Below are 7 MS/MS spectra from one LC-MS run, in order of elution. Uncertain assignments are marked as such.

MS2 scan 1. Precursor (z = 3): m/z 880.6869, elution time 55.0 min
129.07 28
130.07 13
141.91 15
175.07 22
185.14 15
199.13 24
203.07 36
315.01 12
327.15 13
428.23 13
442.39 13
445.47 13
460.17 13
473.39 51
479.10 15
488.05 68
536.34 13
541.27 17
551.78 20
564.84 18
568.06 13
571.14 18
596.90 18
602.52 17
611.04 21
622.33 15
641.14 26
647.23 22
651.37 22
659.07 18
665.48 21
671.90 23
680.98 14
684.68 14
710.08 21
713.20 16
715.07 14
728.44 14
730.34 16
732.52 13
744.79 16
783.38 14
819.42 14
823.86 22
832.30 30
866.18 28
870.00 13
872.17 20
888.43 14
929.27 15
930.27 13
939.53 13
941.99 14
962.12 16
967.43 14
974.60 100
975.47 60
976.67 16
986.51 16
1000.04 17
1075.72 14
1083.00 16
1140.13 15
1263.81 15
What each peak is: {"473.39": "y4", "974.60": "y9", "1075.72": "y10", "1263.81": "y12", "203.07": "b2", "783.38": "b14++", "185.14": "b2-H2O", "175.07": "a2", "488.05": "y9++ or y14-H3PO4+++", "975.47": "y9 isotope"}
Assignment: SDSESDEESDES[+79.9663]STTPTDSTPTKK (25%) or SDSESDEES[+79.9663]DESSTTPTDSTPTKK (20%) or SDSESDEESDESS[+79.9663]TTPTDSTPTKK (10%) or SDSES[+79.9663]DEESDESSTTPTDSTPTKK (10%)
Precursor neutral mass: 2639.039 Da

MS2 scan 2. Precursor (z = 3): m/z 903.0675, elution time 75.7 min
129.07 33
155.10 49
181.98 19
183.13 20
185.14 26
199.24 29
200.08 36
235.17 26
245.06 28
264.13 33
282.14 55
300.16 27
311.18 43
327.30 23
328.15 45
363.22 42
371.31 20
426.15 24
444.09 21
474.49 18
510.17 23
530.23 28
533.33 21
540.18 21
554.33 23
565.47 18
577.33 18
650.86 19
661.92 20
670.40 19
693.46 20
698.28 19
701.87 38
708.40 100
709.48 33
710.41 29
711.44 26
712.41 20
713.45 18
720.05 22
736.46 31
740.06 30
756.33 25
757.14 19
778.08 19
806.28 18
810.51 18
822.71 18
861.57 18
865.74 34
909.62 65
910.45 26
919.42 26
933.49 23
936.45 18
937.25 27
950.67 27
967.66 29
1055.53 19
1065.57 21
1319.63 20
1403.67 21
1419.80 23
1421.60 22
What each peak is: {"363.22": "y3", "510.17": "y4", "708.40": "y6", "950.67": "y8", "1065.57": "y9", "533.33": "y9++", "778.08": "y14++", "967.66": "y17++", "200.08": "b2", "328.15": "b3", "936.45": "b17++", "129.07": "y1-H2O", "933.49": "y8-NH3", "183.13": "b2-NH3", "311.18": "b3-NH3", "426.15": "b4-NH3", "554.33": "b5-H2O", "756.33": "b7-H2O", "1055.53": "b10-H3PO4", "300.16": "a3", "709.48": "y6 isotope"}
Assignment: QAQDETTPT[+79.9663]TVTSSDDNKPTFSEK (20%) or QAQDETTPTTVTSS[+79.9663]DDNKPTFSEK (20%) or QAQDETTPTTVTS[+79.9663]SDDNKPTFSEK (15%) or QAQDETTPTT[+79.9663]VTSSDDNKPTFSEK (10%)
Precursor neutral mass: 2706.181 Da

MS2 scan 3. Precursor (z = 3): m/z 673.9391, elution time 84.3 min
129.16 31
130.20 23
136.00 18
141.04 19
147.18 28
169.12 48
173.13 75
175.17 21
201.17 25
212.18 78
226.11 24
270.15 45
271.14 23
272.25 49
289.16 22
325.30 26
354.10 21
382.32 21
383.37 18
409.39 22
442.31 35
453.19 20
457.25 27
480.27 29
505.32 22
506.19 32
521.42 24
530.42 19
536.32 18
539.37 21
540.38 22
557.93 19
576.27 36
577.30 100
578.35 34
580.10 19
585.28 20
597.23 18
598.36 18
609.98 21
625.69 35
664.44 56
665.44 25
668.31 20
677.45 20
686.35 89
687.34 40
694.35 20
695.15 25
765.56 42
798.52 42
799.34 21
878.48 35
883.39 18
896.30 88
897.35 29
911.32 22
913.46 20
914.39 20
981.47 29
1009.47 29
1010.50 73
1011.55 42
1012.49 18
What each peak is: {"175.17": "y1", "272.25": "y2", "409.39": "y3", "480.27": "y4", "577.30": "y5", "664.44": "y6", "765.56": "y7", "201.17": "b2", "173.13": "a2", "668.31": "prec-H2O+++", "578.35": "y5 isotope", "665.44": "y6 isotope"}
Assignment: SLSS[+79.9663]QS[+79.9663]FDNETSPAHPR (35%) or SLS[+79.9663]SQS[+79.9663]FDNETSPAHPR (30%) or SLS[+79.9663]S[+79.9663]QSFDNETSPAHPR (15%) or S[+79.9663]LSSQS[+79.9663]FDNETSPAHPR (10%)
From protein: Protein VHS2 (VHS2, P40463)
Precursor neutral mass: 2018.795 Da

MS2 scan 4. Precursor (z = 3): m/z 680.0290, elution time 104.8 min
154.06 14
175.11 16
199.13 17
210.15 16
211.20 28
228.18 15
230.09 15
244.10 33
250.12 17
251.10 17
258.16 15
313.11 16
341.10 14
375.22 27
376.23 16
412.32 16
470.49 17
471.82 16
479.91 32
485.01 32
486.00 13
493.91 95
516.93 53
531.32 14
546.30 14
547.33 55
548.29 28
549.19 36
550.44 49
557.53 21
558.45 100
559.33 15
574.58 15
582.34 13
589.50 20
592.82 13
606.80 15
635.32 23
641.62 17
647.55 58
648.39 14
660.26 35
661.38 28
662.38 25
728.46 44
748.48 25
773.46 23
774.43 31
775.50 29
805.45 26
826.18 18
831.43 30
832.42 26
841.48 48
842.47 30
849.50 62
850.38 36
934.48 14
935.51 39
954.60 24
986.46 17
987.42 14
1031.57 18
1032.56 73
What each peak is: {"244.10": "y2", "826.18": "y7", "470.49": "y8++", "228.18": "b2", "635.32": "b5", "748.48": "b6", "849.50": "b7", "986.46": "b8", "493.91": "b8++", "550.44": "b9++", "606.80": "b10++", "313.11": "y3-H3PO4", "412.32": "y4-H3PO4", "728.46": "y7-H3PO4", "954.60": "y9-H3PO4", "546.30": "y10-H3PO4++", "210.15": "b2-H2O", "211.20": "b2-NH3", "831.43": "b7-H2O", "805.45": "b14-H2O++", "647.55": "prec-H3PO4+++", "850.38": "b7 isotope"}
Assignment: ARPFYLTHLITQSVS[+79.9663]PK (75%) or ARPFYLTHLIT[+79.9663]QSVSPK (15%) or ARPFYLTHLITQS[+79.9663]VSPK (5%)
From protein: NAP1-binding protein 2 (NBP2, Q12163)
Precursor neutral mass: 2037.065 Da

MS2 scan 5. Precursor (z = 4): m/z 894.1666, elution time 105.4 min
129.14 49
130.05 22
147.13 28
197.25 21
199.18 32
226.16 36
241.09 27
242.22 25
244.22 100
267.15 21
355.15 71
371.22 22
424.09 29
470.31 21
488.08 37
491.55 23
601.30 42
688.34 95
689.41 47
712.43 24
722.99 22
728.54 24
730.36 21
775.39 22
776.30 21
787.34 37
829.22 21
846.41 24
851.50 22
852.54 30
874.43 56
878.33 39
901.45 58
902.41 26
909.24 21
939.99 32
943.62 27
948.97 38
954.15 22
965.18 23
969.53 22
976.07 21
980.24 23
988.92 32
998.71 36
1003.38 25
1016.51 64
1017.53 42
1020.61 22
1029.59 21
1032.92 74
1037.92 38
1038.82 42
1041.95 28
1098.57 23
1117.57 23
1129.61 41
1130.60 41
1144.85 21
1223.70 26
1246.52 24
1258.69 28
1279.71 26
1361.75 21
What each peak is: {"147.13": "y1", "244.22": "y2", "488.08": "y4", "601.30": "y5", "688.34": "y6", "787.34": "y7", "901.45": "y8", "1016.51": "y9", "1129.61": "y10", "1258.69": "y11", "775.39": "b6", "874.43": "b7", "1003.38": "b8", "1117.57": "b9", "1246.52": "b10", "909.24": "b15++", "1037.92": "b17++", "1279.71": "b21++", "129.14": "y1-H2O", "226.16": "y2-H2O", "470.31": "y4-H2O", "1098.57": "y19-H2O++", "988.92": "b17-H3PO4++", "199.18": "a2", "846.41": "a7", "730.36": "b12++ or b18+++", "689.41": "y6 isotope", "902.41": "y8 isotope", "1017.53": "y9 isotope"}
Assignment: IIEHS[+79.9663]DVENENVKDNEELQEIDNVSLDEPK (99%)
Calculated mass: 3572.6043 Da
Bonds covered: 17 of 29
From protein: Ubiquitin carboxyl-terminal hydrolase 1 (UBP1, P25037)
Precursor neutral mass: 3572.637 Da

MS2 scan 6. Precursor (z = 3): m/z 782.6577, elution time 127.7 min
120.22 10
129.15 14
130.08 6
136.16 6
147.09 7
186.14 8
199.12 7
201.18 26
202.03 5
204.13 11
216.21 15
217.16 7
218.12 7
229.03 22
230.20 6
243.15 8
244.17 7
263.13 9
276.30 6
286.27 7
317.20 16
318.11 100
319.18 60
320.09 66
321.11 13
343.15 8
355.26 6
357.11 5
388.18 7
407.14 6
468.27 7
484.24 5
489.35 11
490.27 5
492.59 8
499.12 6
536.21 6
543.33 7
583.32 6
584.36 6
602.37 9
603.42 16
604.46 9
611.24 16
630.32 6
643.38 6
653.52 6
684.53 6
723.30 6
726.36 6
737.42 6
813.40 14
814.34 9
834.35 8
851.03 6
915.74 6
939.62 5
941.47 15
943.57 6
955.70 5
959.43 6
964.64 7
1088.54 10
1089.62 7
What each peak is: {"276.30": "y2", "204.13": "y3++", "611.24": "y5", "726.36": "y6", "813.40": "y7", "941.47": "y8", "1088.54": "y9", "216.21": "b3", "643.38": "y11-H3PO4++", "943.57": "y17-H3PO4++", "120.22": "imm(F)", "814.34": "y7 isotope", "1089.62": "y9 isotope"}
Assignment: GSAFSPDDSVS[+79.9663]QFQSDGFMTR (45%) or GSAFS[+79.9663]PDDSVSQFQSDGFMTR (35%) or GSAFSPDDS[+79.9663]VSQFQSDGFMTR (15%)
From protein: Vacuolar amino acid transporter 1 (AVT1, P47082)
Precursor neutral mass: 2344.951 Da

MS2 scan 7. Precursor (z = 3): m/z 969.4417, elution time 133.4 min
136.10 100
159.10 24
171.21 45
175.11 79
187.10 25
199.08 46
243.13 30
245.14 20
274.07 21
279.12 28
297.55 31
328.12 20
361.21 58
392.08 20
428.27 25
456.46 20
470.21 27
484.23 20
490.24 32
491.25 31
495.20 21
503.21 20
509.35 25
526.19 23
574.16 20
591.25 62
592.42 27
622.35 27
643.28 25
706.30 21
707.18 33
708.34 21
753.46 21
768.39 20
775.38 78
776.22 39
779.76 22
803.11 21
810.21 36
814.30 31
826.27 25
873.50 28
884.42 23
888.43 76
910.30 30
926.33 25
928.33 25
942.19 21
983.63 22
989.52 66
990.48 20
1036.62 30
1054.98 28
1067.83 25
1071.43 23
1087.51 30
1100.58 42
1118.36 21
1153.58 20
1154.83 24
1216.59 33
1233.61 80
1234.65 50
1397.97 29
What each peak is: {"175.11": "y1", "274.07": "y2", "361.21": "y3", "490.24": "y4", "591.25": "y5", "706.30": "y6", "1087.51": "y9", "1216.59": "y10", "199.08": "b2", "328.12": "b3", "1071.43": "b11", "707.18": "b14++", "775.38": "y7-H3PO4", "888.43": "y8-H3PO4", "989.52": "y9-H3PO4", "495.20": "y9-H3PO4++", "1233.61": "y11-H3PO4", "1153.58": "b12-NH3", "171.21": "a2", "136.10": "imm(Y)", "592.42": "y5 isotope", "776.22": "y7-H3PO4 isotope", "1234.65": "y11-H3PO4 isotope"}
Assignment: VVEGLENDASGVELYDETLS[+79.9663]DTESVR (99%)
Calculated mass: 2905.2754 Da
Bonds covered: 12 of 25
From protein: SIT4-associating protein SAP190 (SAP190, P36123)
Precursor neutral mass: 2905.303 Da

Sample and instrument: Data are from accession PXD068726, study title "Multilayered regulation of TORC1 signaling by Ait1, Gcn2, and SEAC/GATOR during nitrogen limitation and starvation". Taxon: Saccharomyces cerevisiae. The study examines how the TORC1 regulators Ait1, Gcn2 and SEAC/GATOR tune TORC1 signalling in budding yeast as cells shift from glutamine to proline medium and then to complete nitrogen starvation. Phosphoproteomics, with total protein measured from the enrichment flow-through, is compared across mutant strains and nitrogen conditions. Digestion of the proteins employed trypsin. The data come from Orbitrap Fusion Lumos. Fragment tolerance: 0.5 m/z.